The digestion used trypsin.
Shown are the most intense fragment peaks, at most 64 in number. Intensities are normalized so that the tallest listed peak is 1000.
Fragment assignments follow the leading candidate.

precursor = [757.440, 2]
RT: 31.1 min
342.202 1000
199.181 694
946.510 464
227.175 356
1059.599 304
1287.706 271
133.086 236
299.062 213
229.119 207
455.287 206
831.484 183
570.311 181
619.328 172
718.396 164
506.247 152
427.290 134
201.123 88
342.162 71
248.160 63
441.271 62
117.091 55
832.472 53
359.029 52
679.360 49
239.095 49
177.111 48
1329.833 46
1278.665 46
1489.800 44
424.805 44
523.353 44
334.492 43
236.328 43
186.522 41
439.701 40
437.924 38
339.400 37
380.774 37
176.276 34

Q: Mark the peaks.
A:
y2 +TK: 248.160
y4 +EE: 506.247
y5 +I: 619.328
y6 +V: 718.396
y7 +I: 831.484
y8 +D: 946.510
y9 +I: 1059.599
y11 +DL: 1287.706
b2 +LL: 227.175
b3 +D: 342.202
b4 +L: 455.287
a2: 199.181
a4: 427.290
internal LD-CO: 201.123
internal LD: 229.119
internal IDIV: 441.271

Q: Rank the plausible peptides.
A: LLDLIDIVIEETK 99%

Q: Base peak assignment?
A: The ion at m/z 342.202 is b3, corresponding to the first 3 residues (LLD), charge 1+.

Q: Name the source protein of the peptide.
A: Lon protease (lon, P55995, Helicobacter pylori), residues 191 to 203.

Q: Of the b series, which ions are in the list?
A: b2, b3 and b4.

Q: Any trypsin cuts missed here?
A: It has none.